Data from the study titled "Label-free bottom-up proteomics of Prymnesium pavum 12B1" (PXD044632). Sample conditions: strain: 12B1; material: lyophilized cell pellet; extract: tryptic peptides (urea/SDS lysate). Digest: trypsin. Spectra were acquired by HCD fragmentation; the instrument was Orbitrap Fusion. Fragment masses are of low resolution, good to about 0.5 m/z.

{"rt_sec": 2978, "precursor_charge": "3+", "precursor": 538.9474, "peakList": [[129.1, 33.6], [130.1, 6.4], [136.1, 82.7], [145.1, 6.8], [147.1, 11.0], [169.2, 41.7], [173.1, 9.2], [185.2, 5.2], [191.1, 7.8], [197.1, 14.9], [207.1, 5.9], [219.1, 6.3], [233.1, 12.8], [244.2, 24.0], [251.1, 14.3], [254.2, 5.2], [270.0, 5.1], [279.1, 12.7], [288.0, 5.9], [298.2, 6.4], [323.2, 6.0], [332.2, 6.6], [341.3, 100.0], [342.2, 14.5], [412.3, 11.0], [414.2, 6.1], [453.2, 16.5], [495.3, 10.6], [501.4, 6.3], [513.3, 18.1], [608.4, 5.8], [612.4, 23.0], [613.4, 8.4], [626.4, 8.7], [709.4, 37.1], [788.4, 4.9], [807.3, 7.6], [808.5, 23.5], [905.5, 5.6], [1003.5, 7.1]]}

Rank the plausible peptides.
YDDGVKEPVVTAPPK
ID confidence: 0.99
Close rivals: none

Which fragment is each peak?
ion	m/z
y3	341.3
imm. Y	136.1
y1-H2O	129.1
y2	244.2
y8	808.5
y6	612.4
y5	513.3
a2	251.1
b2	279.1
y4	412.3
y1	147.1
y5-H2O	495.3
y6 M+1	613.4
b7	807.3
b9	1003.5
y3-H2O	323.2

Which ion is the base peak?
Ion: y3. m/z: 341.3. Corresponds to the last 3 residues (PPK), charge 1+.

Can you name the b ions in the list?
b2, b7 and b9.

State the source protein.
TolA protein (AB1Y20_022937, A0AB34JES2), residues 149 to 163.